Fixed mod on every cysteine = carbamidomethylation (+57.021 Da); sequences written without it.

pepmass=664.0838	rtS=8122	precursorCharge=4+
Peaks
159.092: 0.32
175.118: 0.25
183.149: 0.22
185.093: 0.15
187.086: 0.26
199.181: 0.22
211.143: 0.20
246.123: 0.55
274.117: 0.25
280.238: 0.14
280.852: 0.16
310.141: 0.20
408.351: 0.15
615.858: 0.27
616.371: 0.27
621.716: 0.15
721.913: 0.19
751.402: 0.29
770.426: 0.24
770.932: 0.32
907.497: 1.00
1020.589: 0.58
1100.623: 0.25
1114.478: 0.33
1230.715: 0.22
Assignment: SWWTHVEMGPPDPILGVTEAFKR [fairly confident]
Mods: none | Theoretical neutral mass: 2652.3159 Da | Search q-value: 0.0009 | Protein: Aspartate aminotransferase, mitochondrial (GOT2, P00505) | Location: 31-53 | Order not fixed by the main ion series: S1-W2, W3-G9, P11-D12, P13-I14, G16-V17, T18-K22
Explained peaks:
  907.497 y8
  1020.589 y9
  246.123 a2
  1114.478 b9
  159.092 immonium W
  770.932 y14^2+ 13C
  751.402 y6
  615.858 y11^2+
  274.117 b2
  175.118 y1
  770.426 y14^2+
  1230.715 y11
  183.149 internal-PI-28
  211.143 internal-PI
  310.141 internal-PPD
  721.913 y13^2+

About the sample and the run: Material from Homo sapiens was analysed. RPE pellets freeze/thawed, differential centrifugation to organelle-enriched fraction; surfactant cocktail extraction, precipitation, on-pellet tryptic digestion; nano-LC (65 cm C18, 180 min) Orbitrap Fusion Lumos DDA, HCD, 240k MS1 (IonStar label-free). Experimental condition: material: retinal pigment epithelium, organelle-enriched fraction; clinical group: no AMD (Minnesota Grading System stage 1). Peptides were generated by digestion with trypsin. The data come from Orbitrap Fusion Lumos.